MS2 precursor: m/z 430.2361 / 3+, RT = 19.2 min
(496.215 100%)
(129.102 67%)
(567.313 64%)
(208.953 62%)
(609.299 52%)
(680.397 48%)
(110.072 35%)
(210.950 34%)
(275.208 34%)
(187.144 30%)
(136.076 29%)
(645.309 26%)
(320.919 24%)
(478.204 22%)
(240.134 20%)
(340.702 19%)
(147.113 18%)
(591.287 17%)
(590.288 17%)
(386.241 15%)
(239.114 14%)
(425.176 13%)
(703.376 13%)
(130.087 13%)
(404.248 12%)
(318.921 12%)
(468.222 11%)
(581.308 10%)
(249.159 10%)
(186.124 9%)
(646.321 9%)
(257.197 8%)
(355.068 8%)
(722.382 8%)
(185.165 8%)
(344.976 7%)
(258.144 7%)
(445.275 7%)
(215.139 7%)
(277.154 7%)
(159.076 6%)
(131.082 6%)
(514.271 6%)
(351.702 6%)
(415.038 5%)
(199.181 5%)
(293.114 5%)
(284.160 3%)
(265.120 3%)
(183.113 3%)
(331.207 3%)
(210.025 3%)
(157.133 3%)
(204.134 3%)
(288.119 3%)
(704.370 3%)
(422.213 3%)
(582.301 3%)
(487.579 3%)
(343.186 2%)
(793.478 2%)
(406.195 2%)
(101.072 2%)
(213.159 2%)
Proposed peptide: HTEGAILYEKK
Est. probability: 0.99
Modifications: none | Elemental formula: C58H93N15O18 | Calculated mass: 1287.6823 Da | Mass error: +3.2 ppm | Backbone bonds with an ion: 8 of 10 | Protein match: SH2 domain-containing protein 3C (SH2D3C, Q8N5H7) | Measured neutral mass: 1287.686 Da
Explained peaks:
(496.215 100%) b5
(129.102 67%) y1-H2O
(567.313 64%) y4
(208.953 62%) none
(609.299 52%) b6
(680.397 48%) y5
(110.072 35%) Imm-H
(210.950 34%) none
(275.208 34%) y2
(187.144 30%) none
(136.076 29%) Imm-Y
(645.309 26%) none
(320.919 24%) none
(478.204 22%) b5-H2O
(240.134 20%) int(EK-H2O)
(340.702 19%) y5^2
(147.113 18%) y1
(591.287 17%) b6-H2O
(590.288 17%) none
(386.241 15%) y3-H2O
(239.114 14%) b2
(425.176 13%) b4
(703.376 13%) none
(130.087 13%) y1-NH3
(404.248 12%) y3
(318.921 12%) none
(468.222 11%) a5
(581.308 10%) none
(249.159 10%) int(LY-CO)
(186.124 9%) none
(646.321 9%) none
(257.197 8%) y2-H2O
(355.068 8%) none
(722.382 8%) b7
(185.165 8%) none
(344.976 7%) none
(258.144 7%) int(EK)
(445.275 7%) none
(215.139 7%) none
(277.154 7%) int(LY)
(159.076 6%) none
(131.082 6%) none
(514.271 6%) none
(351.702 6%) none
(415.038 5%) none
(199.181 5%) none
(293.114 5%) int(YE)
(284.160 3%) y4^2
(265.120 3%) int(YE-CO)
(183.113 3%) none
(331.207 3%) none
(210.025 3%) none
(157.133 3%) none
(204.134 3%) none
(288.119 3%) int(TEG)
(704.370 3%) b7-H2O
(422.213 3%) none
(582.301 3%) none
(487.579 3%) none
(343.186 2%) none
(793.478 2%) y6
(406.195 2%) int(LYE)
(101.072 2%) none
(213.159 2%) none

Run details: The sample derives from Homo sapiens. Recorded for this sample: strain: HUVEC; material: endothelial cell lysate immunoprecipitate; genotype: wild-type p130Cas overexpression; treatment: VEGF; time: 60 min; extract: p130Cas IP; method: nanoLC-MS/MS Q Exactive, label-free DDA. The digestion used trypsin. Method used for fragmentation: HCD.